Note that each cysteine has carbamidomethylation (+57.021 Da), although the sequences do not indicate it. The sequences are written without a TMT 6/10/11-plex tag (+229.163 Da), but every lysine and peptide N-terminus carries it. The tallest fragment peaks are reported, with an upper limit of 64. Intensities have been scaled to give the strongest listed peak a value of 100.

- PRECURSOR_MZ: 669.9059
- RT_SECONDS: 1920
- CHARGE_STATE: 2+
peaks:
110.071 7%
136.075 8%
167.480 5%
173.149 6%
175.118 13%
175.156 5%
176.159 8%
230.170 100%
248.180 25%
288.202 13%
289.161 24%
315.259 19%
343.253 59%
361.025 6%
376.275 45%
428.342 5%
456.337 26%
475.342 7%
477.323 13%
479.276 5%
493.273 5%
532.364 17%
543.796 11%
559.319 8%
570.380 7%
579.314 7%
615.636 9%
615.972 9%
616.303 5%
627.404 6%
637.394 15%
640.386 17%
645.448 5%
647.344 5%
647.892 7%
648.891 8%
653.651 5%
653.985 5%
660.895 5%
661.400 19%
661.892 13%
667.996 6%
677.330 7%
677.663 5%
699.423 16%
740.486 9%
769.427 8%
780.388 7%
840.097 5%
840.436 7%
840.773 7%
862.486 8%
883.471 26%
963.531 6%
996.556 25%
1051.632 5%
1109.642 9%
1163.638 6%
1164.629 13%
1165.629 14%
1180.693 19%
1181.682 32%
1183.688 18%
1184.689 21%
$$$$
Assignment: LINEYTK - near certain
Formula: C56[13C]8H105N11[15N]2O17; Theoretical neutral mass: 1337.7960 Da; Precursor error: +0.9 ppm; Explained intensity: 45%; Observed mass: 1337.797 Da; Peptide ends: one end was not made by the enzyme
Explained peaks: 376.275 y1, 477.323 y2, 640.386 y3, 769.427 y4, 883.471 y5, 996.556 y6, 343.253 b1, 456.337 b2, 570.380 b3, 699.423 b4, 862.486 b5, 963.531 b6, 315.259 a1, 428.342 a2, 660.895 parent-18(2+), 136.075 imm(Y), 230.170 tag ion

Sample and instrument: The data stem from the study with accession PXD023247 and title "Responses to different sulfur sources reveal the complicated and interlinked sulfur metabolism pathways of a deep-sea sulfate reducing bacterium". The sample was obtained from Oceanidesulfovibrio marinus. Sample details: run type: fraction series; strain: CS1; material: cells. The enzyme used for digestion was trypsin. Note that the data were acquired on Q Exactive Plus with HCD fragmentation.